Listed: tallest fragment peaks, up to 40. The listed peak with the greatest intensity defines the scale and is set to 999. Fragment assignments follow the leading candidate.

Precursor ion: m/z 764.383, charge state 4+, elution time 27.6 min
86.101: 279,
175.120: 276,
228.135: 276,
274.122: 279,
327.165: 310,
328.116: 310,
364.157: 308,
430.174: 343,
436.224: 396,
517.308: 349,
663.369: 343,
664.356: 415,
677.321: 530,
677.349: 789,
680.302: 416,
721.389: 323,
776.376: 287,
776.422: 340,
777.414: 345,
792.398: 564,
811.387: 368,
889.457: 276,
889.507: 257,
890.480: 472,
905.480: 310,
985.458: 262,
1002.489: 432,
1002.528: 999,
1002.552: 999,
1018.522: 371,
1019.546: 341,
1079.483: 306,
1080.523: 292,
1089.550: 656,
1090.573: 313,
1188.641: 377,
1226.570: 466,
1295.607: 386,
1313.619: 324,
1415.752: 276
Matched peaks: y1 175.120, y3 436.224, y5 663.369, y6 792.398, y7 905.480, y8 1002.528, y9 1089.550, y10 1188.641, y12 1415.752, b3 430.174, b5 680.302, b10 1226.570, b11 1313.619, b6-NH3 776.376, b11-H2O 1295.607, b15-H2O++ 811.387, a2 274.122, int LN 228.135, int PSAA 327.165
Top candidate: DWQLHITQGFSPSAALNVSPLENLNFR (confidence 90%)
Mods: none
Chemical formula: C138H208N38O41
Monoisotopic mass: 3053.5359 Da
Share of listed intensity explained: 48%
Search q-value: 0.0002
Neutral mass: 3053.503 Da

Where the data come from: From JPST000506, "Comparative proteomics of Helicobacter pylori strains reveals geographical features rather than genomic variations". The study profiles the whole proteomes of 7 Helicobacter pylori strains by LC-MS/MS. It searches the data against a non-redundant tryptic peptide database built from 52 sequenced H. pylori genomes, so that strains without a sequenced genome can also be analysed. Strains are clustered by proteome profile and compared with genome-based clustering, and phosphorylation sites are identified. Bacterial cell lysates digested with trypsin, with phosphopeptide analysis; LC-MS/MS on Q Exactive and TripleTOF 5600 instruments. Sample details: organism: Helicobacter pylori. enzyme=trypsin.